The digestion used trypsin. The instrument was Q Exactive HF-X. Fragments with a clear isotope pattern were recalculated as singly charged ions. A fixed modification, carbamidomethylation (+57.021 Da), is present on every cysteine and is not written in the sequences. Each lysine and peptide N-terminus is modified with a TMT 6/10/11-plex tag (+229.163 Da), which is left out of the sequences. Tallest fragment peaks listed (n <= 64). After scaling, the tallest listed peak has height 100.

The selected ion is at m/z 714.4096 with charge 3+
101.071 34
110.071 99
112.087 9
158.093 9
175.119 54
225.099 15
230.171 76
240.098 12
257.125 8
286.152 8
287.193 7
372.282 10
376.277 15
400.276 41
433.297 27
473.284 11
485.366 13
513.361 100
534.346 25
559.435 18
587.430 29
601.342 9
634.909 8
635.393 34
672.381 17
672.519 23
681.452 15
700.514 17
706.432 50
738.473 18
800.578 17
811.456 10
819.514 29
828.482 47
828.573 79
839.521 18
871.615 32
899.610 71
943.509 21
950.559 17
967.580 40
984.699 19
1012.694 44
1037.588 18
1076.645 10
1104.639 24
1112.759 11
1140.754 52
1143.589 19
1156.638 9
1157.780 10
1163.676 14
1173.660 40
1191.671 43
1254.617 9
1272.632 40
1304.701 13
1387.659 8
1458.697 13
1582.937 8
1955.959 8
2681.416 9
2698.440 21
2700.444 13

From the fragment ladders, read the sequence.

With a charge of 3+, the precursor at m/z 714.4096 amounts to 2140.207 Da as a neutral molecule.

With water plus a proton (19.018) as the starting point, the y ladder from the C-terminus reads:
y1 376.277: +357.259 = K(+229.16)
y2 433.297: +57.020 = G
y3 534.346: +101.049 = T
y4 635.393: +101.047 = T
y5 706.432: +71.039 = A
y6 819.514: +113.082 = L/I
y7 950.559: +131.045 = M
y8 1037.588: +87.029 = S
From the last y ion to the intact peptide (MH+): 1103.63 = a gap (residues unknown)

Reading the b ions from the N-terminus, with a proton (1.007) as the start:
b1 287.193: +286.186 = G with the terminal +229.16
b2 400.276: +113.083 = L/I
b3 513.361: +113.085 = L/I
b5 681.452: +168.091 = a gap, perhaps A + P
b6 738.473: +57.021 = G
b7 839.521: +101.048 = T
b8 967.580: +128.059 = Q
b9 1104.639: +137.059 = H
b10 1191.671: +87.032 = S

So far the sequence reads GLL<168.091>GTQHSMLATTGK, with masses in place of the unread parts. Mass does not tell L from I, so L stands for either.

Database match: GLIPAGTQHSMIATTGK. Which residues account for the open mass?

PA weighs 168.090, for the gap of 168.091.
Its calculated mass is 2140.208 Da, and the precursor gives 2140.207.

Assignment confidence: firm
Marked peaks: [(101.071, "Imm-Q"), (110.071, "Imm-H"), (225.099, "int. HS"), (230.171, "tag ion"), (287.193, "b_1"), (372.282, "a_2"), (376.277, "y_1"), (400.276, "b_2"), (433.297, "y_2"), (485.366, "a_3"), (513.361, "b_3"), (534.346, "y_3"), (635.393, "y_4"), (681.452, "b_5"), (706.432, "y_5"), (738.473, "b_6"), (819.514, "y_6"), (839.521, "b_7"), (950.559, "y_7"), (967.580, "b_8"), (1037.588, "y_8"), (1076.645, "a_9"), (1104.639, "b_9"), (1156.638, "y_9-H2O"), (1163.676, "a_10"), (1173.660, "b_10-H2O"), (1191.671, "b_10"), (1304.701, "b_11-H2O")]